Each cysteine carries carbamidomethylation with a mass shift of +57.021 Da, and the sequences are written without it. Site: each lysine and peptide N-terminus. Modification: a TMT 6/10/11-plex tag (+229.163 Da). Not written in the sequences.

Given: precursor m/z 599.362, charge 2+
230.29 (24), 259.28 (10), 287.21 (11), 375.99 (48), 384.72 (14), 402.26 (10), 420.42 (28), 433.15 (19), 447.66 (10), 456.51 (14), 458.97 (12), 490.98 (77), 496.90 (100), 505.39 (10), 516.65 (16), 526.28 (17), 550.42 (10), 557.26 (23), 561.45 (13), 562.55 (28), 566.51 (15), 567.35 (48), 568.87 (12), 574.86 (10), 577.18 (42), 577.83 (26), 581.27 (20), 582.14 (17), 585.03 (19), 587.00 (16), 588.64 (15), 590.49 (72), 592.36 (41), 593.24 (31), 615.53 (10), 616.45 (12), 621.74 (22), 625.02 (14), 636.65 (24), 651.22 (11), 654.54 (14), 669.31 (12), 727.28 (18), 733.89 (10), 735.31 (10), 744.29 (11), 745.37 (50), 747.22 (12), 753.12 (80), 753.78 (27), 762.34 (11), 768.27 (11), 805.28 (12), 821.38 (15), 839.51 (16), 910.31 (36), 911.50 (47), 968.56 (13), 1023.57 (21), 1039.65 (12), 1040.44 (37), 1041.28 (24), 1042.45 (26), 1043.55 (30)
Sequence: GPPTSVAALR
Confidence in the match: 0.99
Modified residues: only the fixed ones; Molecular formula: C50[13C]4H93N14[15N]O15; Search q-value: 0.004; Protein: Breakpoint cluster region protein (Bcr, Q6PAJ1); Position in protein: 146-155
Identified fragments:
230.29 24 n/a
259.28 10 a1
287.21 11 b1
375.99 48 n/a
384.72 14 n/a
402.26 10 n/a
420.42 28 n/a
433.15 19 n/a
447.66 10 n/a
456.51 14 y9^2
458.97 12 n/a
490.98 77 n/a
496.90 100 n/a
505.39 10 n/a
516.65 16 n/a
526.28 17 n/a
550.42 10 n/a
557.26 23 n/a
561.45 13 n/a
562.55 28 n/a
566.51 15 n/a
567.35 48 n/a
568.87 12 n/a
574.86 10 n/a
577.18 42 n/a
577.83 26 n/a
581.27 20 n/a
582.14 17 n/a
585.03 19 n/a
587.00 16 n/a
588.64 15 n/a
590.49 72 parent-H2O^2
592.36 41 n/a
593.24 31 n/a
615.53 10 n/a
616.45 12 y6
621.74 22 n/a
625.02 14 n/a
636.65 24 n/a
651.22 11 n/a
654.54 14 n/a
669.31 12 b5
727.28 18 n/a
733.89 10 n/a
735.31 10 n/a
744.29 11 n/a
745.37 50 n/a
747.22 12 n/a
753.12 80 n/a
753.78 27 n/a
762.34 11 n/a
768.27 11 b6
805.28 12 n/a
821.38 15 b7-H2O
839.51 16 b7
910.31 36 b8
911.50 47 y9
968.56 13 n/a
1023.57 21 b9
1039.65 12 n/a
1040.44 37 n/a
1041.28 24 n/a
1042.45 26 n/a
1043.55 30 n/a

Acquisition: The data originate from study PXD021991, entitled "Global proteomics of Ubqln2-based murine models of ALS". The study covers Homo sapiens and Mus musculus. Recorded for this sample: material: hippocampus; tmt channels: Ubqln2 knockout and wild type littermates mixed; method: TMT10-plex SPS-MS3, Orbitrap Fusion; fraction: 4. Proteins were proteolysed with trypsin. How were the ions fragmented? By CID. The fragment scans are low resolution (about ±0.5 m/z).